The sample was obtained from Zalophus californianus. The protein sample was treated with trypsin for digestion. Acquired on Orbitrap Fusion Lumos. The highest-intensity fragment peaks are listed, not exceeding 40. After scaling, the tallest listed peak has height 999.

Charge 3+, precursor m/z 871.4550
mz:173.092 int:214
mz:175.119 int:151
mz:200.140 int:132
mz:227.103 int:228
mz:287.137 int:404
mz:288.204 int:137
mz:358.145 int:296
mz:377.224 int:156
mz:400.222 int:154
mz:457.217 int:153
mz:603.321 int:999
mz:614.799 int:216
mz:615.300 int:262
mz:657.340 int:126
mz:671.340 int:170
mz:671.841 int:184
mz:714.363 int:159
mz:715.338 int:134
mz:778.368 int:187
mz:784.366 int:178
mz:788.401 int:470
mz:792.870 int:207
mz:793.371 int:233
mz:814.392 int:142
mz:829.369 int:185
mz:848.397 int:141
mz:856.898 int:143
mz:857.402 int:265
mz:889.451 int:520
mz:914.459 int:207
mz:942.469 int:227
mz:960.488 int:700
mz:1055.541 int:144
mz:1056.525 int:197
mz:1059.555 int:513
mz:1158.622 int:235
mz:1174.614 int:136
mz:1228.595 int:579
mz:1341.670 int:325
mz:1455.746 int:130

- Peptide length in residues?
  Number of residues: 25.

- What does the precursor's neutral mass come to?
  2611.343 Da [(m/z − 1.00728) × 3].

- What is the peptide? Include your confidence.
  TANLGEEVNKGDILVVATGQPEMVK
Estimated probability: 0.90

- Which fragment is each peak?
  [(603.32, "y(5)"), (960.49, "y(9)"), (1228.60, "b(12)"), (889.45, "y(8)"), (1059.56, "y(10)"), (788.40, "y(7)"), (287.14, "b(3)"), (1341.67, "b(13)"), (358.15, "internal PEM"), (615.30, "b(12) 2+ M+1"), (1158.62, "y(11)"), (227.10, "internal PE"), (942.47, "y(9)-H2O"), (614.80, "b(12) 2+"), (173.09, "b(2)"), (1056.53, "b(10)"), (671.84, "b(13) 2+ M+1"), (671.34, "b(13) 2+"), (714.36, "y(6)-NH3"), (377.22, "y(3)"), (400.22, "b(4)"), (457.22, "internal PEMV"), (814.39, "b(8)"), (715.34, "b(7)")]

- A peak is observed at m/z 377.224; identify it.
  m/z 377.224 corresponds to y(3), i.e. the last 3 residues (MVK), charge 1+.

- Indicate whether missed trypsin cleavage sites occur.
  1 left uncut: after K10.

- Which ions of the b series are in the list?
  b2, b3, b4, b7, b8, b10, b12 and b13.

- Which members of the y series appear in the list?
  y3, y5, y7, y8, y9, y10 and y11.